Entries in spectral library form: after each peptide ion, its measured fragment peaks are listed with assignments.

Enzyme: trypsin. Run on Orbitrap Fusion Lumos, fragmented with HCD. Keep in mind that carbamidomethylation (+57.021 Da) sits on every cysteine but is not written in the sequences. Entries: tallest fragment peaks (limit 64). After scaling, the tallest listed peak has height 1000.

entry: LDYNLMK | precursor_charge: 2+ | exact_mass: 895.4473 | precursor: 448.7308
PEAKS
76.095 : 167
84.081 : 32 = imm. K-NH3
86.097 : 1000 = imm. L/I
87.056 : 31 = imm. N
88.095 : 24
90.110 : 141
91.114 : 254
115.088 : 36
120.081 : 47
120.104 : 23
127.105 : 22
128.108 : 92
129.103 : 56 = y1-H2O
130.087 : 36 = y1-NH3
134.119 : 22
136.076 : 73 = imm. Y
143.100 : 19
144.103 : 120
145.080 : 33
146.083 : 38
147.113 : 68 = y1
149.024 : 20
149.045 : 33
152.130 : 24
157.134 : 19
164.094 : 23
173.129 : 27
175.119 : 21
178.130 : 27
183.113 : 72
184.050 : 21
201.124 : 119 = a2
208.148 : 29
209.151 : 36
218.150 : 20
229.119 : 83 = b2
235.131 : 35
236.134 : 74
237.138 : 147
258.146 : 20
278.115 : 58 = int YN
278.154 : 79 = y2
279.099 : 21 = int DY
342.020 : 39
343.017 : 44
359.030 : 27
360.030 : 52
361.028 : 65
391.199 : 55 = int YNL
391.239 : 42 = y3
393.142 : 101 = int DYN
420.246 : 20
420.747 : 29
421.249 : 32
505.282 : 37 = y4
506.226 : 68 = b4
515.284 : 19
515.786 : 27
516.288 : 32
516.789 : 35
517.291 : 36
575.840 : 22
668.346 : 141 = y5
783.372 : 227 = y6
//
Est. probability: 99%

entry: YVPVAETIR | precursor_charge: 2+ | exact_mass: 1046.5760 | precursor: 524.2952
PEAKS
84.045 : 46 = imm. E-H2O
84.081 : 84
86.097 : 325 = imm. L/I
87.055 : 48
88.095 : 62
89.060 : 52
90.046 : 102
90.110 : 221
91.114 : 435
110.072 : 44
120.081 : 308
126.092 : 71
128.108 : 192
129.103 : 141
130.087 : 65
133.116 : 53
134.119 : 83
136.076 : 637 = imm. Y
143.100 : 52
143.118 : 100
144.103 : 266
147.113 : 110
152.130 : 68
157.134 : 65
169.134 : 429 = int VP-CO
175.119 : 123 = y1
185.129 : 55
191.118 : 134
197.129 : 259 = int VP
201.124 : 56
209.151 : 57
215.140 : 106 = int TI
219.114 : 56
235.145 : 640 = a2
248.161 : 52
252.126 : 61
253.130 : 155
258.146 : 73
260.153 : 179
261.156 : 188
263.140 : 115 = b2
289.152 : 52
375.236 : 53
393.231 : 1000 = y7++
440.173 : 56
518.296 : 47 = y4
589.333 : 604 = y5
595.316 : 57
620.263 : 84
630.835 : 170
638.274 : 45
680.370 : 136
684.408 : 65
687.428 : 44
688.404 : 137 = y6
689.433 : 66
690.438 : 71
760.472 : 56
761.475 : 88
762.479 : 145
768.499 : 60
785.454 : 627 = y7
804.423 : 61
830.407 : 94
//
Est. probability: 98%